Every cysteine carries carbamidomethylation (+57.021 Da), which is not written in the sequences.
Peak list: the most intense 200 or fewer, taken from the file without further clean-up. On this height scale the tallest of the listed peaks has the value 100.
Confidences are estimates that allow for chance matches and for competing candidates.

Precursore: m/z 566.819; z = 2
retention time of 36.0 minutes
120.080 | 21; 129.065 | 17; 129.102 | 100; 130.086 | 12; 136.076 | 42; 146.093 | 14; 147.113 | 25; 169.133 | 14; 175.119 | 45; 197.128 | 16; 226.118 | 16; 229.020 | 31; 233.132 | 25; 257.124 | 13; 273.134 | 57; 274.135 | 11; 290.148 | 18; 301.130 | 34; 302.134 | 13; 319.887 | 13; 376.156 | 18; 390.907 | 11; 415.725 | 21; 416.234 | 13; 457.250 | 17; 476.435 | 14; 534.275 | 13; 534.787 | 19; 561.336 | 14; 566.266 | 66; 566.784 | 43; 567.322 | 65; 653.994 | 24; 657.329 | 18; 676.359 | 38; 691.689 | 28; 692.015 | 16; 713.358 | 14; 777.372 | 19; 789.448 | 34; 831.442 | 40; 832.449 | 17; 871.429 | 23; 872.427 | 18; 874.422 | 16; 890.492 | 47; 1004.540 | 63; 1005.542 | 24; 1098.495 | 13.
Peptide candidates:
1. KNTIDVLSSR [secure]
Modifications: none
Elemental formula: C47H85N15O17
Calculated monoisotopic mass: 1131.6248 Da
Share of listed intensity explained: 22%
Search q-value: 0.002
Source protein: BTB/POZ domain-containing protein 8 (BTBD8, Q5XKL5)
Position in protein: 1536-1545
Protein's organism: Homo sapiens
Peak annotations: y1 = 175.12; y5 = 561.34; y6 = 676.36; y7 = 789.45; y8 = 890.49; y9 = 1004.54; b2-NH3 = 226.12; y9 isotope = 1005.54

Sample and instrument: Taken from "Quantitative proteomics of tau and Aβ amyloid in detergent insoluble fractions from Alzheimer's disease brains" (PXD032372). The sample under study is from Homo sapiens. Sample conditions: material: frontal cortex; clinical group: Alzheimer's disease. Proteolytic enzyme: trypsin. Acquisition: HCD on Orbitrap Eclipse.